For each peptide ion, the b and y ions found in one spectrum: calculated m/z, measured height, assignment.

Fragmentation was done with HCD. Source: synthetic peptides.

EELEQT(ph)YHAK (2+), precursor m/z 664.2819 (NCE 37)
-----
147.113 ... 19 y1
218.150 ... 37 y2
259.092 ... 100 b2
355.209 ... 75 y3
372.177 ... 16 b3
518.272 ... 43 y4
827.345 ... 3 y6
956.387 ... 6 y7
1069.471 ... 8 y8
-----

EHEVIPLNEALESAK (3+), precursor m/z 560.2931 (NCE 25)
-----
147.113 ... 13 y1
218.150 ... 9 y2
267.109 ... 4 b2
305.182 ... 6 y3
353.182 ... 30 b6^2+
396.151 ... 5 b3
409.724 ... 5 b7^2+
431.219 ... 10 y8^2+
434.225 ... 10 y4
466.745 ... 6 b8^2+
495.220 ... 23 b4
531.267 ... 15 b9^2+
536.288 ... 26 y10^2+
547.309 ... 30 y5
566.785 ... 6 b10^2+
608.304 ... 100 b5
618.346 ... 33 y6
705.357 ... 17 b6
747.388 ... 25 y7
766.883 ... 39 b14^2+
818.441 ... 18 b7
861.431 ... 66 y8
974.515 ... 7 y9
1071.568 ... 4 y10
-----

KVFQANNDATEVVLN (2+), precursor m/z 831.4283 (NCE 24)
-----
133.061 ... 9 y1
228.171 ... 2 b2
246.145 ... 41 y2
345.213 ... 11 y3
375.239 ... 2 b3
444.282 ... 3 y4
494.746 ... 2 b9^2+
503.298 ... 4 b4
545.270 ... 4 b10^2+
574.335 ... 4 b5
609.791 ... 57 b11^2+
659.325 ... 100 b12^2+
688.378 ... 1 b6
708.859 ... 50 b13^2+
765.402 ... 12 b14^2+
802.421 ... 1 b7
917.448 ... 2 b8
988.485 ... 5 b9
1089.532 ... 5 b10
1218.575 ... 16 b11
1317.643 ... 19 b12
1416.712 ... 16 b13
-----

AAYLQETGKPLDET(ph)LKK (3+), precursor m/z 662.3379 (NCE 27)
-----
143.081 ... 19 b2
147.113 ... 9 y1
275.208 ... 5 y2
306.145 ... 55 b3
388.292 ... 3 y3
419.229 ... 16 b4
512.260 ... 14 y8^2+
547.287 ... 6 b5
576.307 ... 4 y9^2+
604.818 ... 9 y10^2+
655.342 ... 27 y11^2+
719.863 ... 39 y12^2+
783.892 ... 81 y13^2+
813.375 ... 5 y6
840.434 ... 91 y14^2+
921.966 ... 100 y15^2+
926.459 ... 7 y7
957.485 ... 18 y16^2+
1023.512 ... 34 y8
-----

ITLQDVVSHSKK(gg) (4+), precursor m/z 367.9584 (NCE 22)
-----
215.139 ... 13 b2
261.156 ... 5 y1
267.152 ... 2 y6^3+
300.175 ... 2 y7^3+
307.174 ... 20 y4^2+
328.223 ... 2 b3
350.690 ... 43 y5^2+
389.251 ... 2 y2
400.225 ... 100 y6^2+
418.898 ... 3 y10^3+
449.759 ... 12 y7^2+
452.581 ... 2 y11^3+
456.282 ... 6 b4
476.283 ... 11 y3
507.272 ... 22 y8^2+
571.309 ... 47 b5
613.342 ... 9 y4
627.844 ... 2 y10^2+
670.377 ... 2 b6
700.374 ... 10 y5
799.442 ... 3 y6
-----

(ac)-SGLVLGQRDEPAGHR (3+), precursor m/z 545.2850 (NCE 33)
-----
175.119 ... 29 y1
269.148 ... 3 y5^2+
300.155 ... 46 b3
369.199 ... 3 y3
399.224 ... 15 b4
440.236 ... 4 y4
533.263 ... 5 y9^2+
537.289 ... 20 y5
561.774 ... 68 y10^2+
618.316 ... 100 y11^2+
666.332 ... 9 y6
667.850 ... 78 y12^2+
724.392 ... 4 y13^2+
752.903 ... 10 y14^2+
781.359 ... 5 y7
-----

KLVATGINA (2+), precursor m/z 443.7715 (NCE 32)
-----
204.098 ... 51 y2
242.186 ... 6 b2
317.182 ... 1 y3
341.255 ... 23 b3
412.292 ... 15 b4
475.251 ... 1 y5
513.340 ... 14 b5
570.361 ... 100 b6
683.445 ... 45 b7
797.488 ... 7 b8
-----

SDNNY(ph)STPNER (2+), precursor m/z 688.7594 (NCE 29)
-----
175.119 ... 6 y1
203.066 ... 6 b2
304.162 ... 4 y2
317.109 ... 4 b3
418.204 ... 4 y3
431.152 ... 7 b4
515.257 ... 100 y4
530.708 ... 5 y8^2+
587.730 ... 12 y9^2+
616.305 ... 28 y5
645.243 ... 2 y10^2+
674.182 ... 19 b5
703.337 ... 62 y6
761.214 ... 2 b6
862.261 ... 2 b7
946.367 ... 28 y7
1060.410 ... 17 y8
1174.453 ... 3 y9
-----

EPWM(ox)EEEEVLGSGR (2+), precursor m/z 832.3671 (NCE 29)
-----
175.119 ... 7 y1
227.103 ... 6 b2
232.140 ... 17 y2
319.172 ... 15 y3
376.194 ... 100 y4
413.182 ... 2 b3
489.278 ... 72 y5
560.217 ... 3 b4
588.346 ... 35 y6
626.280 ... 5 y11^2+
689.260 ... 2 b5
717.389 ... 40 y7
719.319 ... 12 y12^2+
767.846 ... 19 y13^2+
818.303 ... 2 b6
846.432 ... 53 y8
975.474 ... 58 y9
1076.388 ... 3 b8
1104.517 ... 77 y10
1175.456 ... 2 b9
1251.552 ... 23 y11
1437.631 ... 11 y12
-----